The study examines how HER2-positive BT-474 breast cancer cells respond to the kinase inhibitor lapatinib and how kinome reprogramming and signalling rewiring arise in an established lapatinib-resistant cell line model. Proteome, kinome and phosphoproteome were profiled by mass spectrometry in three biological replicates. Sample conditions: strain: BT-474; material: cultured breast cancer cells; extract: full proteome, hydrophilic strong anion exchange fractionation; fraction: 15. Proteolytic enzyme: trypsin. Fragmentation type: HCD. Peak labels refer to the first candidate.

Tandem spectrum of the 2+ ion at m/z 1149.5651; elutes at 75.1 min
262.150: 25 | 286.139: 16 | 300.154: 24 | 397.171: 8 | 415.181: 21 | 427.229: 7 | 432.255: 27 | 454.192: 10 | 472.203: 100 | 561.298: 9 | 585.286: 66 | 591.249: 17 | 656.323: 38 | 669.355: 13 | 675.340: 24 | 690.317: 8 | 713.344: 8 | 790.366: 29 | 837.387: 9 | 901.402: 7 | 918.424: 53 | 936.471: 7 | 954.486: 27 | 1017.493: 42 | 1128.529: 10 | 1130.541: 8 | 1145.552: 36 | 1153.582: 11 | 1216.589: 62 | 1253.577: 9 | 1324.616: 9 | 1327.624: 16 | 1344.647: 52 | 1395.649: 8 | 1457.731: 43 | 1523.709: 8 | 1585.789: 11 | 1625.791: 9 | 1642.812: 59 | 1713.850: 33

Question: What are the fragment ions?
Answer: 262.15 is y2, 286.14 is b2, 300.15 is int. LEG, 397.17 is b3-H2O, 415.18 is b3, 427.23 is int. GQLQ, 432.26 is y4, 454.19 is b4-H2O, 472.20 is b4, 561.30 is y5, 585.29 is b5, 656.32 is b6, 675.34 is y6, 713.34 is b7, 790.37 is y7, 901.40 is y8-NH3, 918.42 is y8, 936.47 is b9-H2O, 954.49 is b9, 1017.49 is y9, 1128.53 is y10-NH3, 1145.55 is y10, 1153.58 is b11, 1216.59 is y11, 1327.62 is y12-NH3, 1344.65 is y12, 1457.73 is y13, 1585.79 is y14, 1625.79 is y15-NH3, 1642.81 is y15, 1713.85 is y16

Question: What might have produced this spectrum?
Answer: [Carbamyl]-ELEGLAGQLQAQVQDNEGLSR
Match confidence: 99%